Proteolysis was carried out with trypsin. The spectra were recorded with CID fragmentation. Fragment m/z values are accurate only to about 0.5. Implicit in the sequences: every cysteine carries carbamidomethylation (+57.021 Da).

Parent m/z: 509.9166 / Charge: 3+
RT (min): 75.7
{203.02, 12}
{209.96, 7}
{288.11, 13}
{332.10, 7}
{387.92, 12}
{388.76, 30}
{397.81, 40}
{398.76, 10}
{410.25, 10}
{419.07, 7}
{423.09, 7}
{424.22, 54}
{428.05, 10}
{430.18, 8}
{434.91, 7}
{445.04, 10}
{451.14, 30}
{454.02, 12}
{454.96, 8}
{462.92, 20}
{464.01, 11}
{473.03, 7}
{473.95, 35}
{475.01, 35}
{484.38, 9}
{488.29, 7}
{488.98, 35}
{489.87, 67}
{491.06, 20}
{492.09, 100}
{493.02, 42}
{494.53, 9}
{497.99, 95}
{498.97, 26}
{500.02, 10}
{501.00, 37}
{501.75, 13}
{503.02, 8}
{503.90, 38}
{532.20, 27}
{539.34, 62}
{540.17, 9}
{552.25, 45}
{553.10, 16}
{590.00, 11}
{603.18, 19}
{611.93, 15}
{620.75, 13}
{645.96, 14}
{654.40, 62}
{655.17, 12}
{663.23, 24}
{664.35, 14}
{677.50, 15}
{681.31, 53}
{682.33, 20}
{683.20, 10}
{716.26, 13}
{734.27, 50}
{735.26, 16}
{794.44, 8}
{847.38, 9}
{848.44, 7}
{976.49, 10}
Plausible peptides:
  SDETVAMIETYLR (99%)
Calculated monoisotopic mass: 1526.7287 Da | Mass error: -0.5 ppm | Backbone bonds with an ion: 10 of 12 | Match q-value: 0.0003 | Observed mass: 1526.728 Da
Explained peaks:
{203.02, 12} b2
{209.96, 7} unassigned
{288.11, 13} y2
{332.10, 7} b3
{387.92, 12} unassigned
{388.76, 30} unassigned
{397.81, 40} y6^2
{398.76, 10} unassigned
{410.25, 10} unassigned
{419.07, 7} unassigned
{423.09, 7} unassigned
{424.22, 54} b8^2
{428.05, 10} unassigned
{430.18, 8} unassigned
{434.91, 7} unassigned
{445.04, 10} unassigned
{451.14, 30} y3
{454.02, 12} unassigned
{454.96, 8} unassigned
{462.92, 20} unassigned
{464.01, 11} unassigned
{473.03, 7} unassigned
{473.95, 35} unassigned
{475.01, 35} unassigned
{484.38, 9} unassigned
{488.29, 7} unassigned
{488.98, 35} b9^2
{489.87, 67} unassigned
{491.06, 20} unassigned
{492.09, 100} unassigned
{493.02, 42} unassigned
{494.53, 9} unassigned
{497.99, 95} unassigned
{498.97, 26} unassigned
{500.02, 10} unassigned
{501.00, 37} unassigned
{501.75, 13} unassigned
{503.02, 8} unassigned
{503.90, 38} precursor-18^3
{532.20, 27} b5
{539.34, 62} b10^2
{540.17, 9} unassigned
{552.25, 45} y4
{553.10, 16} y4 M+1
{590.00, 11} unassigned
{603.18, 19} b6
{611.93, 15} b11-18^2
{620.75, 13} b11^2
{645.96, 14} unassigned
{654.40, 62} unassigned
{655.17, 12} unassigned
{663.23, 24} y11^2 or y5-18
{664.35, 14} unassigned
{677.50, 15} b12^2
{681.31, 53} y5
{682.33, 20} y5 M+1
{683.20, 10} unassigned
{716.26, 13} b7-18
{734.27, 50} b7
{735.26, 16} b7 M+1
{794.44, 8} y6
{847.38, 9} b8
{848.44, 7} unassigned
{976.49, 10} b9